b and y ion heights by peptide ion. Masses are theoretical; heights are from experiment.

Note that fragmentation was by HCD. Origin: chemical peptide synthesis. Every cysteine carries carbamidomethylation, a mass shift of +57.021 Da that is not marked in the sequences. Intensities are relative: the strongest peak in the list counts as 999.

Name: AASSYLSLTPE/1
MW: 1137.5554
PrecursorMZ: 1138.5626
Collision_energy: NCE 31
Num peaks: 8
230.1135 130 b3
245.1132 999 y2
317.1456 140 b4
346.1609 350 y3
480.2089 370 b5
593.2930 320 b6
680.3250 180 b7
894.4567 200 b9

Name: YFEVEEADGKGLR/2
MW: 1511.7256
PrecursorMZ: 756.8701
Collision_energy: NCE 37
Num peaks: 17
175.1190 240 y1
288.2030 20 y2
311.1390 709 b2
345.2245 110 y3
440.1816 420 b3
473.3195 30 y4
487.7487 20 y9++
530.3409 999 y5
537.2829 30 y10++
539.2500 30 b4
645.3679 230 y6
716.4050 480 y7
845.4476 599 y8
974.4902 939 y9
1073.5586 619 y10
1202.6012 440 y11
1349.6696 30 y12

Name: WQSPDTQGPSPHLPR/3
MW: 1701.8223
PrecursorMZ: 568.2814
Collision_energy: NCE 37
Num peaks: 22
175.1190 110 y1
261.6610 50 y4++
272.1717 609 y2
310.1874 160 y5++
315.1452 150 b2
385.2558 210 y3
402.1772 70 b3
402.2298 30 y7++
430.7405 130 y8++
522.3147 120 y4
545.2936 100 y10++
602.8071 50 y11++
619.3674 529 y5
651.3335 160 y12++
694.8495 30 y13++
706.3995 130 y6
803.4523 539 y7
860.4737 999 y8
988.5323 230 y9
1089.5800 170 y10
1204.6069 90 y11
1301.6597 60 y12

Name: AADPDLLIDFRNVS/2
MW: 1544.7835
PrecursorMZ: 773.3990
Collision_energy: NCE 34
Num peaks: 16
143.0815 408 b2
258.1085 354 b3
355.1612 21 b4
470.1881 75 b5
583.2722 129 b6
622.3307 75 y5
644.8484 161 y11++
696.3563 54 b7
737.3577 64 y6
850.4418 999 y7
963.5258 838 y8
1071.5356 43 b10
1076.6099 537 y9
1191.6368 398 y10
1288.6896 569 y11
1403.7166 75 y12